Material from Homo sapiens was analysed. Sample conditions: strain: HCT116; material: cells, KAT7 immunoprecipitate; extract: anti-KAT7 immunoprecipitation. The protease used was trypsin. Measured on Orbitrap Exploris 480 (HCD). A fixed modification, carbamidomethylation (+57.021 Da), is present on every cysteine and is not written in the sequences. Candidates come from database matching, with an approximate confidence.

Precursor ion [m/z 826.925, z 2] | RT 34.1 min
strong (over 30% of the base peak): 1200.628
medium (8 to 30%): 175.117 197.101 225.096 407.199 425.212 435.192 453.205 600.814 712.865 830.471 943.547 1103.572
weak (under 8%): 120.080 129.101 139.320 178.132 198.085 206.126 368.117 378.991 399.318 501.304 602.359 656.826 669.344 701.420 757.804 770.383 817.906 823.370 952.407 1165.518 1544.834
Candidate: LDSHPCLEVTAAALR
Assignment confidence: 99%
Molecular formula: C70H117N21O23S
Explained intensity: 85%
Source protein: Aminopeptidase B (RNPEP, Q9H4A4)
Taxon: Homo sapiens
Observed mass: 1651.835 Da
Fragment ions: {"175.117": "y1", "501.304": "y5", "602.359": "y6", "701.420": "y7", "830.471": "y8", "943.547": "y9", "1103.572": "y10", "1200.628": "y11", "600.814": "y11++", "669.344": "y12++", "712.865": "y13++", "770.383": "y14++", "453.205": "b4", "823.370": "b7", "952.407": "b8", "435.192": "b4-H2O", "425.212": "a4", "817.906": "p-H2O++", "197.101": "internal SH-CO", "225.096": "internal SH"}